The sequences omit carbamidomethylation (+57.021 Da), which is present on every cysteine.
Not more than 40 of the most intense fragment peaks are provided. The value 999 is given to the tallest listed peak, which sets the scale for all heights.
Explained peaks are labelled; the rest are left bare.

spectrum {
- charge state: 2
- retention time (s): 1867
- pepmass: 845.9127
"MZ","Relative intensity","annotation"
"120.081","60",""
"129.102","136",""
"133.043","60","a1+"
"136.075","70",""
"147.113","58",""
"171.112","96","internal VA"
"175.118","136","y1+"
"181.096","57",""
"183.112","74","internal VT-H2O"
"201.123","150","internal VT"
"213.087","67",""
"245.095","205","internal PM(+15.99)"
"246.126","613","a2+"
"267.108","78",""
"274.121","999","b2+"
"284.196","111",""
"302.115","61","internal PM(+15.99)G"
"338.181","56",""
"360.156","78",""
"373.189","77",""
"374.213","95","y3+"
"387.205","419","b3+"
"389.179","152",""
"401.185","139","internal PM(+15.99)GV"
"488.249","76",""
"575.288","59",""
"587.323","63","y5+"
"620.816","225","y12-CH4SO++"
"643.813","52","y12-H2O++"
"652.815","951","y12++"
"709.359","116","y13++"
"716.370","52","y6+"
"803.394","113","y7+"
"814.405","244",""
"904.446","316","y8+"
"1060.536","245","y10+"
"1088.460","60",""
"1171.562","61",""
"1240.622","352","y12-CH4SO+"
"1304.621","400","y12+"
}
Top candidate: CLLPM(+15.99)GVTSENVAQR (very high)
Modified residues: oxidation on M5
Calculated mass: 1689.8178 Da
Error: -4.1 ppm
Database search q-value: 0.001
Taxon: Arabidopsis thaliana
Measured neutral mass: 1689.811 Da

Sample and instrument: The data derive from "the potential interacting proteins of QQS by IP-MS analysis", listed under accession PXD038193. The sample was taken from Arabidopsis thaliana. Sample details: material: anthers; time: flower stage 12-15; genotype: QQS overexpression (35S:QQS-Flag); extract: anti-FLAG immunoprecipitation. Protein digestion was performed with trypsin. Run on LTQ, fragmented with HCD.